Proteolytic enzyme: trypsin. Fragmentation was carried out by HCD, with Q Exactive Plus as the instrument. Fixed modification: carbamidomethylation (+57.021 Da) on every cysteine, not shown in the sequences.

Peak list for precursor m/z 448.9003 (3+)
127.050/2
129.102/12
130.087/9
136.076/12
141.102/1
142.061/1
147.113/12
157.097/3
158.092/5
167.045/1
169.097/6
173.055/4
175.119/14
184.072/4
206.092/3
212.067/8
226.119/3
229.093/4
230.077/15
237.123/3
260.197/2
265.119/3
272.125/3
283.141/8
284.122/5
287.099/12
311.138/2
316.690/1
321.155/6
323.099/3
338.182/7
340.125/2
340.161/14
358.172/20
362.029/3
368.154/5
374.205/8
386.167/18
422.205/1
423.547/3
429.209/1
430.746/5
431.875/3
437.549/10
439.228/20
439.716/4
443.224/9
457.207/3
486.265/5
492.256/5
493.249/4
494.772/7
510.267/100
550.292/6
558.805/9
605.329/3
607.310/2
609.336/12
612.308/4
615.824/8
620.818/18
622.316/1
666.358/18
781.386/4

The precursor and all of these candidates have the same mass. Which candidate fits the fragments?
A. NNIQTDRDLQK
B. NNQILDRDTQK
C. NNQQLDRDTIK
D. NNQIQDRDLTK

The answer is C, NNQQLDRDTIK.

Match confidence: 99%
Fragment assignments:
  147.11 y1
  260.20 y2
  316.69 y5 2+
  374.21 y6 2+
  430.75 y7 2+
  494.77 y8 2+
  558.81 y9 2+
  615.82 y10 2+
  229.09 b2
  129.10 y1-H2O
  130.09 y1-NH3
  486.27 y8-NH3 2+
  550.29 y9-NH3 2+
  607.31 y10-NH3 2+
  212.07 b2-NH3
  340.13 b3-NH3
  443.22 precursor-NH3 3+